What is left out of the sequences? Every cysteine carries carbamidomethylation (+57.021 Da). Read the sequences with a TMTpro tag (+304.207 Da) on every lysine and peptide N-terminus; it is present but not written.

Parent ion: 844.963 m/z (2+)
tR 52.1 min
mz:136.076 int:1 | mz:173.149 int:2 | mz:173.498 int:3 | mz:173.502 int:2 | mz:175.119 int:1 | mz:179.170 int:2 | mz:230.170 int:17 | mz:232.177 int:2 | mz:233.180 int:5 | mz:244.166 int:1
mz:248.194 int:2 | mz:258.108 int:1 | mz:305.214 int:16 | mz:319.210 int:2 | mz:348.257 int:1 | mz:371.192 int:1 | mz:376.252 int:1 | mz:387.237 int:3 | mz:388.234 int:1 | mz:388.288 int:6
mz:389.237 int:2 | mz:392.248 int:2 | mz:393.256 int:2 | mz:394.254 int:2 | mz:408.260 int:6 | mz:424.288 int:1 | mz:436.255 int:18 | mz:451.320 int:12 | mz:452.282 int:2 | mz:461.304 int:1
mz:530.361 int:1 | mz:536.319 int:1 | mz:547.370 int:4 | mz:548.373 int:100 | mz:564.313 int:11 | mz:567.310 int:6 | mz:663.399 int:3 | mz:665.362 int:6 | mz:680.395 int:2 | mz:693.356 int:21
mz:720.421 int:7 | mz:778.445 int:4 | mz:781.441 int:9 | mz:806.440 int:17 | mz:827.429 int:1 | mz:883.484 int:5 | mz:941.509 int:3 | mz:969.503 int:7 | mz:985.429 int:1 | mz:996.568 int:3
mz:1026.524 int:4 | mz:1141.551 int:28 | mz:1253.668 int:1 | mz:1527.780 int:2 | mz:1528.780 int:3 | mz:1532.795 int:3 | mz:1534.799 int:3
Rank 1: MQELYGDPK
Certainty: near certain, 99%
Modifications: only the fixed ones; Molecular formula: C63[13C]14H123N13[15N]4O22S; Calculated mass: 1687.9100 Da; Matched intensity: 74%; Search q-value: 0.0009; Protein match: 17S U2 SnRNP complex component HTATSF1 (Htatsf1, A6KSQ2); Observed mass: 1687.911 Da
Annotated peaks: 548.373 (y2), 1141.551 (b7), 693.356 (b3), 436.255 (b1), 806.440 (b4), 305.214 (whole tag), 451.320 (y1), 564.313 (b2), 969.503 (b5), 720.421 (y4), 408.260 (a1), 665.362 (a3), 883.484 (y5), 778.445 (a4), 1026.524 (b6), 941.509 (a5), 663.399 (y3), 996.568 (y6), 536.319 (a2), 136.076 (imm Y), 1253.668 (y8), 258.108 (QE internal), 371.192 (QEL internal), 530.361 (y2-H2O)

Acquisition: This one is from Rattus norvegicus. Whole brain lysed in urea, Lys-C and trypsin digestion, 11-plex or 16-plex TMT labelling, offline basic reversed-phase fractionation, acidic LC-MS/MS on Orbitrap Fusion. Conditions of this sample: material: whole brain. Protease used: trypsin. The mass spectrometer used was Orbitrap Fusion, with HCD as the fragmentation method.